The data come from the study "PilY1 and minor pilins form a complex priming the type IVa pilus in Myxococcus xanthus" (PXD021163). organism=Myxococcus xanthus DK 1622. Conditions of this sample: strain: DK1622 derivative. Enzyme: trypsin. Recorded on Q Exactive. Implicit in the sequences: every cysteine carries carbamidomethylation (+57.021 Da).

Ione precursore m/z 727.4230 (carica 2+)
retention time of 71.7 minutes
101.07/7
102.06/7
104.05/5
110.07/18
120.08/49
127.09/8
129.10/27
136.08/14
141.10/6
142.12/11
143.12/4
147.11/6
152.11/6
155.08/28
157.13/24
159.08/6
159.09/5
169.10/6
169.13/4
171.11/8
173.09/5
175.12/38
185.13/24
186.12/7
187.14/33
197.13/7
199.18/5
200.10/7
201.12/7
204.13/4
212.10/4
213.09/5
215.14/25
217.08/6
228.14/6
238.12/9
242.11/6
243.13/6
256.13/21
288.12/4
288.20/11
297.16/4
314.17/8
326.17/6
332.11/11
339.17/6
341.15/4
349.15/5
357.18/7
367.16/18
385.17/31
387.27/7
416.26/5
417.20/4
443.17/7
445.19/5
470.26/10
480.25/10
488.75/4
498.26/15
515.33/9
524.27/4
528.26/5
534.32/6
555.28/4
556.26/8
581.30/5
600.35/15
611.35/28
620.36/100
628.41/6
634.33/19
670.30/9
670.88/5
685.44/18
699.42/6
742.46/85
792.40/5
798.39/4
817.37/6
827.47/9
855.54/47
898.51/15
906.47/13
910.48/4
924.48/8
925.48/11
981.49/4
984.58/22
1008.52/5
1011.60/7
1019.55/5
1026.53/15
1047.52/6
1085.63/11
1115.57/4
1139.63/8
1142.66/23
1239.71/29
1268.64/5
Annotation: 175.12 (y1); 288.20 (y2); 387.27 (y3); 515.33 (y4); 628.41 (y5); 685.44 (y6); 742.46 (y7); 855.54 (y8); 984.58 (y9); 1085.63 (y10); 1142.66 (y11); 1239.71 (y12); 620.36 (y12++); 670.88 (y13++); 215.14 (b2); 470.26 (b5); 534.32 (y10-H2O++); 611.35 (y12-H2O++); 197.13 (b2-H2O); 581.30 (b6-H2O); 187.14 (a2); 127.09 (int PG-CO); 143.12 (int LG-CO); 155.08 (int PG); 159.08 (int GT); 171.11 (int LG); 228.14 (int QV); 238.12 (int TPG-H2O); 243.13 (int EL); 256.13 (int TPG); 288.12 (int GTE); 357.18 (int TPGT); 385.17 (int PGTE); 498.26 (int PGTEL); 555.28 (int PGTELG); 101.07 (imm. Q); 102.06 (imm. E)
Possible sequences:
1. LTPGTELGGLQVLR [0.99]
PTMs: none | Formula: C64H112N18O20 | Theoretical neutral mass: 1452.8300 Da | Cleavages seen: 13 of 13 | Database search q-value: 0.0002 | Order taken from the database: none
Likely co-fragmented peptide: DTDLLAQVPGASLR, charge 2, m/z 728.39; its peaks: 217.08 (b2); 332.11 (b3); 445.19 (b4); 600.35 (y6); 699.42 (y7); 827.47 (y8); 898.51 (y9); 1011.60 (y10)